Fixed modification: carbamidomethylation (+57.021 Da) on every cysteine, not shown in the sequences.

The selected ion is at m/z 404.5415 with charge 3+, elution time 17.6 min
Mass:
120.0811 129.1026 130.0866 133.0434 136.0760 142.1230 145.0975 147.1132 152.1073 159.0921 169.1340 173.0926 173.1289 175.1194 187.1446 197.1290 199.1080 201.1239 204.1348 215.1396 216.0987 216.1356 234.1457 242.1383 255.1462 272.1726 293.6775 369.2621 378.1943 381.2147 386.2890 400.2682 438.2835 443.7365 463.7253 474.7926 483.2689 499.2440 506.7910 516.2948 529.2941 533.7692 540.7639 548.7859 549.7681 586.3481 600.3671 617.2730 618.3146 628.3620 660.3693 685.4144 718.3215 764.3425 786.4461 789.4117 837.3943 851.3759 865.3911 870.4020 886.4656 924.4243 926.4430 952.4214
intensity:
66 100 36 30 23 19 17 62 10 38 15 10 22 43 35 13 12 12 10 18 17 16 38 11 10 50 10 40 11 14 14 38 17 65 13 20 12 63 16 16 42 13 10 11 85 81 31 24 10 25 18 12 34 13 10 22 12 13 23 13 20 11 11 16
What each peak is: y1-H2O (129.1026) | y9++ (549.7681) | Imm-F (120.0811) | y8++ (499.2440) | y1 (147.1132) | y2 (234.1457) | y1-NH3 (130.0866) | a2 (187.1446) | b2 (215.1396) | y2-H2O (216.1356) | y3 (381.2147) | b2-H2O (197.1290) | y7++ (463.7253) | y7 (926.4430) | y9-H2O++ (540.7639)
Candidate peptides:
1. LTAMREEFSK (confidence 0.99)
Modifications: none
Elemental formula: C52H86N14O17S
Calculated mass: 1210.6016 Da
Error: +0.9 ppm
Intensity explained: 35%
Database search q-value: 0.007
Measured neutral mass: 1210.603 Da
Order taken from the database: M4-E7

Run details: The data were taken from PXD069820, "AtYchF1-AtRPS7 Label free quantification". The sample derives from Arabidopsis thaliana. Conditions of this sample: material: whole seedlings; time: 11 days old. Proteins were proteolysed with trypsin. Spectra from Orbitrap Fusion Lumos, fragmentation method HCD.